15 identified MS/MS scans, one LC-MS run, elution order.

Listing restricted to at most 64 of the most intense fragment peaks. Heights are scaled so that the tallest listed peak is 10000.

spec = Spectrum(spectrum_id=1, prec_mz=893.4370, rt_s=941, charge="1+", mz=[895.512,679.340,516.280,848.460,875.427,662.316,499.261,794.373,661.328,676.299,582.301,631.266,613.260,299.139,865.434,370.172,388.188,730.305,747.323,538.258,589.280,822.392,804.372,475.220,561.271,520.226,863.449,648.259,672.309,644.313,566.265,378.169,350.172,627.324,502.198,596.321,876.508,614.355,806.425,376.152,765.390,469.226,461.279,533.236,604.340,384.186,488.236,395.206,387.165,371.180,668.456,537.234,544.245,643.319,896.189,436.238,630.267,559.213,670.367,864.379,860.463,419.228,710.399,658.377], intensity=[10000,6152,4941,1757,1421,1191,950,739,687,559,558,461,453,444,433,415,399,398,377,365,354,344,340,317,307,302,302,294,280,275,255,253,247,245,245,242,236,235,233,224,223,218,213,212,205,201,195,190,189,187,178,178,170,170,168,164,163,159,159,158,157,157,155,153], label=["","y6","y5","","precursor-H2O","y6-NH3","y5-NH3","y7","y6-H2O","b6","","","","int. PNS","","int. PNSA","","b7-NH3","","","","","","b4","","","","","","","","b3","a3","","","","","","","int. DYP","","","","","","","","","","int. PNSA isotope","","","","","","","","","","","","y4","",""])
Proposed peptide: VDYPNSAK
Est. probability: 0.99
Theoretical neutral mass: 892.4290 Da; Cleavages seen: 5 of 7; Measured neutral mass: 892.430 Da

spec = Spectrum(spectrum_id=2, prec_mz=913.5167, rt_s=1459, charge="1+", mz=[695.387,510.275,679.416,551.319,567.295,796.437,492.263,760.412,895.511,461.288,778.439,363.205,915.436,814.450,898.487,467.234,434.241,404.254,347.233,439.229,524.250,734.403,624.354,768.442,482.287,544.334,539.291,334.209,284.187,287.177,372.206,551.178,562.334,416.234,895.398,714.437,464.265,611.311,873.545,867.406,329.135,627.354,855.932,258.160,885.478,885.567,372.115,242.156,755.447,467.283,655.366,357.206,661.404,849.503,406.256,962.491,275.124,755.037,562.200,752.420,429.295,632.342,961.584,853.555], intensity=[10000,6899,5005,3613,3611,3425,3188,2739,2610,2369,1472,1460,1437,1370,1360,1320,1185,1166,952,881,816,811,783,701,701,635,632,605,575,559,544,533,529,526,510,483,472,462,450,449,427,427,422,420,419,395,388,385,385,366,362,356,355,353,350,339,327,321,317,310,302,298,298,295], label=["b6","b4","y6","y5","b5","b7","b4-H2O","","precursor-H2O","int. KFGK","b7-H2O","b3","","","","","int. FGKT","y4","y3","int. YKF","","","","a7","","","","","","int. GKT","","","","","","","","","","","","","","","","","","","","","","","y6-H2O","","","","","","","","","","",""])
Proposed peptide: AYKFGKTV
Est. probability: 0.99
Theoretical neutral mass: 912.5069 Da; Cleavages seen: 6 of 7; Measured neutral mass: 912.509 Da

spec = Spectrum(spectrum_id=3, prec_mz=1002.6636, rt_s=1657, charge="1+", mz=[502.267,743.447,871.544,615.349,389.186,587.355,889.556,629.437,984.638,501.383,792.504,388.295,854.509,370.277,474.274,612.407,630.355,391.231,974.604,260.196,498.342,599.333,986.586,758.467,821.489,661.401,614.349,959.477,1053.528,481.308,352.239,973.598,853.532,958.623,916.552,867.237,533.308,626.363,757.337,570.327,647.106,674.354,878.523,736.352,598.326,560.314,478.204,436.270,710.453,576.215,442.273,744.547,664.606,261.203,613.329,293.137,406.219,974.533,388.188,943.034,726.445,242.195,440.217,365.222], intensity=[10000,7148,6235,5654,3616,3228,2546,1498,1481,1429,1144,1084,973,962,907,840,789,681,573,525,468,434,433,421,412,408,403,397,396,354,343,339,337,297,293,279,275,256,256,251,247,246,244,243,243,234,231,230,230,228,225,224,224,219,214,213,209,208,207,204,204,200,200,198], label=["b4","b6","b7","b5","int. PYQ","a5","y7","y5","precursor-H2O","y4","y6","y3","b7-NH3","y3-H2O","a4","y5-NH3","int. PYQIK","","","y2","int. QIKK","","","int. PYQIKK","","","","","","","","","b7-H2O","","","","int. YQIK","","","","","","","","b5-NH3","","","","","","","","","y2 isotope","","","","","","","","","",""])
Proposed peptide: LPYQIKKI
Est. probability: 0.90
Theoretical neutral mass: 1001.6274 Da; Cleavages seen: 7 of 7; Measured neutral mass: 1001.656 Da

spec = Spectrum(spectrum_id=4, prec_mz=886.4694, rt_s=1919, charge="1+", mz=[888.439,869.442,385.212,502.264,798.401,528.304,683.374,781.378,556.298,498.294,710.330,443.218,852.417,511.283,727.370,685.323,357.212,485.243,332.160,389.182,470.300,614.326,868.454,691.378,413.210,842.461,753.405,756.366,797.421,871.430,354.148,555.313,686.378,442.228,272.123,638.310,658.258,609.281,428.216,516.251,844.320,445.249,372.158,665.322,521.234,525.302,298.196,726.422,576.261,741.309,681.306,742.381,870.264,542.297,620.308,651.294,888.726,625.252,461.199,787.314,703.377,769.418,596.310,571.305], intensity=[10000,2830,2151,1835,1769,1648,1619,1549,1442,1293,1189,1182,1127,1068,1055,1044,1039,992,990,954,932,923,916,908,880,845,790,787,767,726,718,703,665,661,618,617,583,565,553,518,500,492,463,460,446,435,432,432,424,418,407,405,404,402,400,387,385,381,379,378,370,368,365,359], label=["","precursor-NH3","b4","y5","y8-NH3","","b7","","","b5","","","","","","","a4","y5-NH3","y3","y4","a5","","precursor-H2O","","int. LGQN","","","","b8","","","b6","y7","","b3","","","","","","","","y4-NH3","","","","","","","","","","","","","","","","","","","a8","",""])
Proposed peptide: AEAILGQNA
Est. probability: 0.99
Theoretical neutral mass: 885.4556 Da; Cleavages seen: 7 of 8; Measured neutral mass: 885.462 Da

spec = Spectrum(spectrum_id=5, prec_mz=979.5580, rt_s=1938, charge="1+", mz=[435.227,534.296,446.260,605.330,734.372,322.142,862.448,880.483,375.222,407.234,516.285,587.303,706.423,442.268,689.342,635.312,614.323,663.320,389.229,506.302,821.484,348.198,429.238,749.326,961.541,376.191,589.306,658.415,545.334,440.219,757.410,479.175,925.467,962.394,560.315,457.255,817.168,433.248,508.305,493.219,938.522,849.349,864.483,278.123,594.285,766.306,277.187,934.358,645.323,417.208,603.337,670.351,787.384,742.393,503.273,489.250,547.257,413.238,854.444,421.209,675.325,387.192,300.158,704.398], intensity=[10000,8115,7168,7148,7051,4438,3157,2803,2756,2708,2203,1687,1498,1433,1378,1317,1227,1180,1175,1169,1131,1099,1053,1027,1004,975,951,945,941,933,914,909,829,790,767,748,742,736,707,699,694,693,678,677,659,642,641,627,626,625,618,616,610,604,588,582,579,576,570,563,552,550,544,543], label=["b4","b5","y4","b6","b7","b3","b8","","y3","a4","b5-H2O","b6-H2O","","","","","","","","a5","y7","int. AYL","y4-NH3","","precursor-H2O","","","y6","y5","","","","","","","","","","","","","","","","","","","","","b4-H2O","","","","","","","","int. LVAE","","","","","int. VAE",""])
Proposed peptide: SAYLVAEKV
Est. probability: 0.99
Theoretical neutral mass: 978.5386 Da; Cleavages seen: 7 of 8; Measured neutral mass: 978.551 Da

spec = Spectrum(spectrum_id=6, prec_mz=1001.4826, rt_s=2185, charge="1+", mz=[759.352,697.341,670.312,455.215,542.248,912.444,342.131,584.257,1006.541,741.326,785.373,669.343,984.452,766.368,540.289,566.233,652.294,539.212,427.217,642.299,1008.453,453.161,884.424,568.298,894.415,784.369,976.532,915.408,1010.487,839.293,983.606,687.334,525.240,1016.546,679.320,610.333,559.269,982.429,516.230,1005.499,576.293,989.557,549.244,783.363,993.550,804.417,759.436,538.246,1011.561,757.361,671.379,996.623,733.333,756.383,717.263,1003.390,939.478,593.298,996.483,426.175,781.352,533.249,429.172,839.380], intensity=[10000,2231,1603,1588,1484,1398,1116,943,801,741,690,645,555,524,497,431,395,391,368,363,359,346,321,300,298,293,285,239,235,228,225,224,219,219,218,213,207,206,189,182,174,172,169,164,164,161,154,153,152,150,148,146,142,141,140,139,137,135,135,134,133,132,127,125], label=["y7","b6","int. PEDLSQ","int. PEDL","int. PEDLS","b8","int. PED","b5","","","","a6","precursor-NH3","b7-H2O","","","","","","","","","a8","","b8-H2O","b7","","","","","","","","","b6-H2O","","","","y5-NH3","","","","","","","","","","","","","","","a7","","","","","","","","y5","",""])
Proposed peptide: LEPEDLSQA
Est. probability: 0.99
Theoretical neutral mass: 1000.4713 Da; Cleavages seen: 6 of 8; Measured neutral mass: 1000.475 Da

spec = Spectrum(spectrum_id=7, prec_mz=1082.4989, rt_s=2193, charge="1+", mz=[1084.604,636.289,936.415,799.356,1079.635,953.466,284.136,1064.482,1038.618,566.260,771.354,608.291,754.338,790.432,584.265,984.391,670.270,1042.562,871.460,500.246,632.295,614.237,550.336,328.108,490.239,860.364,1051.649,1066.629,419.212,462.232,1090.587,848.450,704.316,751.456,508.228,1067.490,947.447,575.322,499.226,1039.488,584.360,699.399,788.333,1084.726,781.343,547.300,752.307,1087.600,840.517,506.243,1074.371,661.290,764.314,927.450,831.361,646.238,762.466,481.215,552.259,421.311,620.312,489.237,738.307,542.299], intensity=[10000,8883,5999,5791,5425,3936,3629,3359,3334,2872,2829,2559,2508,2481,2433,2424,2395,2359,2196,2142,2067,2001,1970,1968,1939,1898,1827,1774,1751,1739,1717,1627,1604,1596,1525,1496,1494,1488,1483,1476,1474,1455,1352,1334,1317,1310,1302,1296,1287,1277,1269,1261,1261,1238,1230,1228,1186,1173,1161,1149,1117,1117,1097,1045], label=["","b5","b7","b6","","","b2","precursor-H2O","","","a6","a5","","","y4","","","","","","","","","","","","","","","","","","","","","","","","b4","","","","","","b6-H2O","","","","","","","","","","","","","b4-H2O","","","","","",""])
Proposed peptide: PWSQHYHQ
Est. probability: 0.99
Theoretical neutral mass: 1081.4730 Da; Cleavages seen: 5 of 7; Measured neutral mass: 1081.492 Da

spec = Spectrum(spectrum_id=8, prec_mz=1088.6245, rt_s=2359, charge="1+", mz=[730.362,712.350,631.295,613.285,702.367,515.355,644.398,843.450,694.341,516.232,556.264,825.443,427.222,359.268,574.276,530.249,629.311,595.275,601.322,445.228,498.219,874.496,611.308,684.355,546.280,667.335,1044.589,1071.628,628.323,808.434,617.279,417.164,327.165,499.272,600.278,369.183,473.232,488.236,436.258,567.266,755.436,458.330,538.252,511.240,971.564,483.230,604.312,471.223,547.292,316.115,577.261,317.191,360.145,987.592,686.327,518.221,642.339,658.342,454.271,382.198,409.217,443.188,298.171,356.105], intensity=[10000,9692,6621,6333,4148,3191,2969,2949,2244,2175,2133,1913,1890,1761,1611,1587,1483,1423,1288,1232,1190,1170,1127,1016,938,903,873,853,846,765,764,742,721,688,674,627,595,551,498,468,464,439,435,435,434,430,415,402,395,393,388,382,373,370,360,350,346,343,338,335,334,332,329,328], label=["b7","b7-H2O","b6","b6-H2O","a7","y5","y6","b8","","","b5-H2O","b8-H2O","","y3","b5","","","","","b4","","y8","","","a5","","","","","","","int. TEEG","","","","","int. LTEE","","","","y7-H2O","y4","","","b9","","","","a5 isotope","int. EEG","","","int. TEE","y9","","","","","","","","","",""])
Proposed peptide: TLTEEGVIKV
Est. probability: 0.99
Theoretical neutral mass: 1087.6125 Da; Cleavages seen: 8 of 9; Measured neutral mass: 1087.617 Da

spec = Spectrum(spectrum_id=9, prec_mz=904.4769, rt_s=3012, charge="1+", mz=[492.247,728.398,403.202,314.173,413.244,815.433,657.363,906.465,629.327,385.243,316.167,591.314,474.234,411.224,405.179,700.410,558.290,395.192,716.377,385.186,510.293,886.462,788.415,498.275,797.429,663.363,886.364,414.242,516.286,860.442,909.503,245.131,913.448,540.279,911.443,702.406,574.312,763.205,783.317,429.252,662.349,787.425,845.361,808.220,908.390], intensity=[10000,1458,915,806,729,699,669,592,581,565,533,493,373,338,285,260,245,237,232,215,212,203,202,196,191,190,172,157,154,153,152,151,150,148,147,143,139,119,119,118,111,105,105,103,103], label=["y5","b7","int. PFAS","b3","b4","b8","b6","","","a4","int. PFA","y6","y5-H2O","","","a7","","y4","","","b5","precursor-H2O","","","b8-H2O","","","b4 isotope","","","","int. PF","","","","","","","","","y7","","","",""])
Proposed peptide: LEAVPFASA
Est. probability: 0.99
Theoretical neutral mass: 903.4702 Da; Cleavages seen: 7 of 8; Measured neutral mass: 903.470 Da

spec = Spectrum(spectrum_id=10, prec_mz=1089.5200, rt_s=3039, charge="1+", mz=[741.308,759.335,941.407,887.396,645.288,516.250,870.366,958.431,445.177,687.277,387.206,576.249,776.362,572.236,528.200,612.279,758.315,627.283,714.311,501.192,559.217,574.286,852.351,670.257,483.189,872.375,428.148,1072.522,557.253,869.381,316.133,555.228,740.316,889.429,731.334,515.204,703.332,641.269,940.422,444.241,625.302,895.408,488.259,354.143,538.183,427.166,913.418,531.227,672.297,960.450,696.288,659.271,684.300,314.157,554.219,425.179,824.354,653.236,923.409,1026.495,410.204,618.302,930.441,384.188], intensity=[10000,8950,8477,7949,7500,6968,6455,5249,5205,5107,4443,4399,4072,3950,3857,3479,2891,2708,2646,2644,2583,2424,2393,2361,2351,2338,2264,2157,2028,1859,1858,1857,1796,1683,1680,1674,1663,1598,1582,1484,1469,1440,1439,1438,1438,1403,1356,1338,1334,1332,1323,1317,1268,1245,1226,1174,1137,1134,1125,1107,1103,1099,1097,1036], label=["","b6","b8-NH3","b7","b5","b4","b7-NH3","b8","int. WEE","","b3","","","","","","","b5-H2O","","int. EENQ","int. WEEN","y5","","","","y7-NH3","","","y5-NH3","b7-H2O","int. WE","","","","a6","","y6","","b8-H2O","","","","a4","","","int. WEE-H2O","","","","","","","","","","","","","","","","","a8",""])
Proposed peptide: SLWEENQAL
Est. probability: 0.99
Theoretical neutral mass: 1088.5138 Da; Cleavages seen: 6 of 8; Measured neutral mass: 1088.513 Da

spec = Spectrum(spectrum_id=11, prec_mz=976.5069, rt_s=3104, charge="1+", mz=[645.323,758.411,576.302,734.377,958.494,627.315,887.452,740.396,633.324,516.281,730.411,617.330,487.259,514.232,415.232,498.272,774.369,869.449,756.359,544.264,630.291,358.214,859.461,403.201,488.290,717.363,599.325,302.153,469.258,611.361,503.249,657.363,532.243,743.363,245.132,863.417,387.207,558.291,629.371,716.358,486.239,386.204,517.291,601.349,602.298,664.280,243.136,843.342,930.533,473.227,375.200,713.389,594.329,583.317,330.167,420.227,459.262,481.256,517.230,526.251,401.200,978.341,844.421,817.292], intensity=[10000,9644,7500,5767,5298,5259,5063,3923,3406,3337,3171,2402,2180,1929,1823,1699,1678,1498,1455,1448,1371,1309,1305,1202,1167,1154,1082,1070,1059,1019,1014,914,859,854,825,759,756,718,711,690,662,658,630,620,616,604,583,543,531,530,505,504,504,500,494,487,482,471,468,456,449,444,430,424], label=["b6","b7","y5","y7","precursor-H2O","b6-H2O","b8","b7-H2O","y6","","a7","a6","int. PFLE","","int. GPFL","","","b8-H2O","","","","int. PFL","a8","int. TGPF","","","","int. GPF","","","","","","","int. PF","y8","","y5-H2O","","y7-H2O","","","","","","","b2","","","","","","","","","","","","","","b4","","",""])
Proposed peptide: IETGPFLEA
Est. probability: 0.99
Theoretical neutral mass: 975.4913 Da; Cleavages seen: 7 of 8; Measured neutral mass: 975.500 Da

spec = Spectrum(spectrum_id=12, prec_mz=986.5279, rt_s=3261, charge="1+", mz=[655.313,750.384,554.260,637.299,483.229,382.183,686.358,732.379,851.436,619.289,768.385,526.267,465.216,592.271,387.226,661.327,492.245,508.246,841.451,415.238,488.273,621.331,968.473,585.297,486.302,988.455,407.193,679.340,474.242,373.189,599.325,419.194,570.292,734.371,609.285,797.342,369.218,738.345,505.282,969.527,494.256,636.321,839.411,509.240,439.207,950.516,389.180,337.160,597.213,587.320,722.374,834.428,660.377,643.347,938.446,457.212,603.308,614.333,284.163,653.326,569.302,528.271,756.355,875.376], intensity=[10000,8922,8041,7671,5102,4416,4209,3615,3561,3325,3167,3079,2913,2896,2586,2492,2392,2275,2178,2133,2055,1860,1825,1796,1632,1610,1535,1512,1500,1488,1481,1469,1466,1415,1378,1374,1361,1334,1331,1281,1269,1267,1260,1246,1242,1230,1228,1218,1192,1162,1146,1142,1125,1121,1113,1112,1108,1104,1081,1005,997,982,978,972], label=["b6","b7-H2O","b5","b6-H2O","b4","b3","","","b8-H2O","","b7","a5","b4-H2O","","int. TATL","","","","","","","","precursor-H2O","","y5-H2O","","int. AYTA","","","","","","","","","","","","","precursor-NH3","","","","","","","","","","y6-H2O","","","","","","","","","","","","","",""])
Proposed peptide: FAYTATLTV
Est. probability: 0.99
Theoretical neutral mass: 985.5120 Da; Cleavages seen: 5 of 8; Measured neutral mass: 985.521 Da

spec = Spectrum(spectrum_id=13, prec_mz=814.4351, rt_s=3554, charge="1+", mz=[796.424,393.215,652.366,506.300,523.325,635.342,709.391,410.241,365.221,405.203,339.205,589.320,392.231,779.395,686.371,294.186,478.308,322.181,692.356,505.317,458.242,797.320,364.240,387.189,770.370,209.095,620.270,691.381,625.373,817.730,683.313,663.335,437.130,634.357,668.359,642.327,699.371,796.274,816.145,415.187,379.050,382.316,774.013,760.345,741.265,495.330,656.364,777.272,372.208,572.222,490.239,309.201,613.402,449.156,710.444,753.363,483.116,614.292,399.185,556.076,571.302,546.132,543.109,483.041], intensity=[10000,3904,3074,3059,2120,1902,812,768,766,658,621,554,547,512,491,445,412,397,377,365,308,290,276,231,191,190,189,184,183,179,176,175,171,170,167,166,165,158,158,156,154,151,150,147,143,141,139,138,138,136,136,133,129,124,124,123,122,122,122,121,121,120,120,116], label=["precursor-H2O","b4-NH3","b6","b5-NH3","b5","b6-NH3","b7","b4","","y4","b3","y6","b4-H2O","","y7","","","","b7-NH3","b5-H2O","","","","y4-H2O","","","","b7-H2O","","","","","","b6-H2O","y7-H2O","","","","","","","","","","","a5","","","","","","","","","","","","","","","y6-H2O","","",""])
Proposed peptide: QPLALEGS
Est. probability: 0.99
Theoretical neutral mass: 813.4232 Da; Cleavages seen: 7 of 7; Measured neutral mass: 813.428 Da

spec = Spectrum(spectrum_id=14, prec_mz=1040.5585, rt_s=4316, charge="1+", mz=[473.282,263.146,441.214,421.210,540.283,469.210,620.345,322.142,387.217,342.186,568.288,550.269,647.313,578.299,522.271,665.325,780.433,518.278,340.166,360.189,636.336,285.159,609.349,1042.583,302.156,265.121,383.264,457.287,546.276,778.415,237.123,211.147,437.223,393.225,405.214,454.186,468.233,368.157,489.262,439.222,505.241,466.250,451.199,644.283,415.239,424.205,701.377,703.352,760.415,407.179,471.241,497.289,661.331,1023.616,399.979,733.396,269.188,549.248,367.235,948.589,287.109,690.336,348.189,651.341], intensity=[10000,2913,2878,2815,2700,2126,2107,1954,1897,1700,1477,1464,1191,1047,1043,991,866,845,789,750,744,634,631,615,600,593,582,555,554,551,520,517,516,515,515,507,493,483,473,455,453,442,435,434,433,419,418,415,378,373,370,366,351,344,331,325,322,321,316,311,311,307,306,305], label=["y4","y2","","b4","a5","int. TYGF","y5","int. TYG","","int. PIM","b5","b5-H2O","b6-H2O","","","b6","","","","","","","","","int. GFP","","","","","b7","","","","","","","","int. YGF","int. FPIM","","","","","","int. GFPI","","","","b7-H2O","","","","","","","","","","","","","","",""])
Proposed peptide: VTYGFPIML
Est. probability: 0.99
Theoretical neutral mass: 1039.5412 Da; Cleavages seen: 4 of 8; Measured neutral mass: 1039.551 Da

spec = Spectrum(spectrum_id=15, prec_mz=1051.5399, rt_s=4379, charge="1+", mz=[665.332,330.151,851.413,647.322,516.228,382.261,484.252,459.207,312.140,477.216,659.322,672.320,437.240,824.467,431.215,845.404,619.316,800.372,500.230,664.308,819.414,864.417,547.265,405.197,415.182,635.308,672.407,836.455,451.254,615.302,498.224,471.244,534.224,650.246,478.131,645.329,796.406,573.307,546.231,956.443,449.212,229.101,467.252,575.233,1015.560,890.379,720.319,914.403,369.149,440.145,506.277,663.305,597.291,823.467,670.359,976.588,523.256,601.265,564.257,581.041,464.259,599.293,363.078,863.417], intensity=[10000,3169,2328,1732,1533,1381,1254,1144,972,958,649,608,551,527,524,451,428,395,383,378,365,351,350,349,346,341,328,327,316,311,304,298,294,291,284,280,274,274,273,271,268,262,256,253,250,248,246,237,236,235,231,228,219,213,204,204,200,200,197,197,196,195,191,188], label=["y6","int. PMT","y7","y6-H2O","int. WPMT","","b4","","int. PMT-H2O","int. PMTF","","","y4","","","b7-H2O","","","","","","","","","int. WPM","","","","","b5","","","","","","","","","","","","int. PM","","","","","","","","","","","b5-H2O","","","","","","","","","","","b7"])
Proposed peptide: SLWPMTFGL
Est. probability: 0.98
Theoretical neutral mass: 1050.5208 Da; Cleavages seen: 5 of 8; Measured neutral mass: 1050.533 Da

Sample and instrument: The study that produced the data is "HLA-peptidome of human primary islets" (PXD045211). Origin (species): Homo sapiens. Sample conditions: material: pancreatic islets; clinical group: non-diabetic donor; treatment: none (untreated); extract: HLA class I-bound peptides (W6/32 immunoprecipitation). Protease digestion: not performed. Mass spectrometer: timsTOF SCP.